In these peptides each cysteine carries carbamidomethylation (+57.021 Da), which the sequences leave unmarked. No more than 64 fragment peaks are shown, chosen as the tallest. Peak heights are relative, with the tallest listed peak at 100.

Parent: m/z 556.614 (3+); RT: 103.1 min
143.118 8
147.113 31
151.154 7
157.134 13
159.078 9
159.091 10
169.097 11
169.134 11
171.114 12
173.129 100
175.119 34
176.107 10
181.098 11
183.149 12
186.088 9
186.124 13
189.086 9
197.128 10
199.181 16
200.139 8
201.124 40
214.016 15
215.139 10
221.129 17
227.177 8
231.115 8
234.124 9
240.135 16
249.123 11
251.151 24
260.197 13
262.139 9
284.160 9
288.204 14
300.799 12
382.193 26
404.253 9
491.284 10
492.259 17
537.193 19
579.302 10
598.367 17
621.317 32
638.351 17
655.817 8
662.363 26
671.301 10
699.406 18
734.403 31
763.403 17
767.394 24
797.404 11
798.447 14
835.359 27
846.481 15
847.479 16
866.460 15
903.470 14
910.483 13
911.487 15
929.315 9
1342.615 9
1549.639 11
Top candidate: IHMPAALVANLCDDK (near certain)
Modifications: only the fixed ones
Formula: C71H118N20O22S2
Calculated monoisotopic mass: 1666.8171 Da
Bonds covered: 9 of 14
Taxon: Rattus norvegicus
Neutral mass: 1666.820 Da
Identified fragments: 147.11: y(1), 189.09: y(3) 2+, 240.14: internal-PAA, 251.15: b(2), 262.14: y(2), 382.19: b(3), 537.19: y(4), 621.32: b(6), 734.40: b(7), 835.36: y(7)
Apparently also in the isolation window: NVQAEEMVEFSSGLK, 3+, precursor 556.60. Ions: 260.20: y(2), 491.28: y(5), 638.35: y(6), 671.30: b(6), 767.39: y(7), 866.46: y(8)

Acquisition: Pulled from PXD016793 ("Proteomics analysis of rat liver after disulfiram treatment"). Taxonomy: Rattus norvegicus. The peptides come from proteins digested with trypsin. Instrument: Q Exactive, HCD.